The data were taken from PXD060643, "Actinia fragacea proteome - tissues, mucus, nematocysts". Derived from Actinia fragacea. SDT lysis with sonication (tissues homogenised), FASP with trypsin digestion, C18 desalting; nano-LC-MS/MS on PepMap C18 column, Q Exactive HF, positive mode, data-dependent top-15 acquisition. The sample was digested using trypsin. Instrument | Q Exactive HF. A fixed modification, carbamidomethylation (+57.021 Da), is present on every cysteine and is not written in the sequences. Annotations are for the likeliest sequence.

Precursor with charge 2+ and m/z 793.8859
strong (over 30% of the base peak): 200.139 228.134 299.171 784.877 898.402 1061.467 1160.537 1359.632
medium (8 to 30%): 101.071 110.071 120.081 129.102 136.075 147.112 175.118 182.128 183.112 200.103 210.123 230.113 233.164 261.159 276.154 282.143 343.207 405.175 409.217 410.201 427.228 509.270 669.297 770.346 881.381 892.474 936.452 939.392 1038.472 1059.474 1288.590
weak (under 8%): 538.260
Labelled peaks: 101.07 is a1, 120.08 is immonium F, 136.08 is immonium Y, 175.12 is y1, 200.10 is int. AQ, 200.14 is a2, 210.12 is b2-H2O, 228.13 is b2, 230.11 is int. QT, 282.14 is b3-NH3, 299.17 is b3, 409.22 is y3, 410.20 is b4-NH3, 427.23 is b4, 509.27 is b5-NH3, 538.26 is y4, 669.30 is y5, 770.35 is y6, 784.88 is precursor-H2O 2+, 881.38 is y7-NH3, 898.40 is y7, 1061.47 is y8, 1160.54 is y9, 1288.59 is y10, 1359.63 is y11
Top candidate: QVAQVYQTMEFSR
Estimated probability: 99%
Modifications: none
Molecular formula: C69H107N19O22S
Monoisotopic mass: 1585.7559 Da
Bond coverage: 10 of 12
From protein: Eukaryotic translation initiation factor 3 subunit A (LOC116287107, A0A6P8H2E0)
Residues: 442-454
Order not fixed by the main ion series: Q1-V2, F11-S12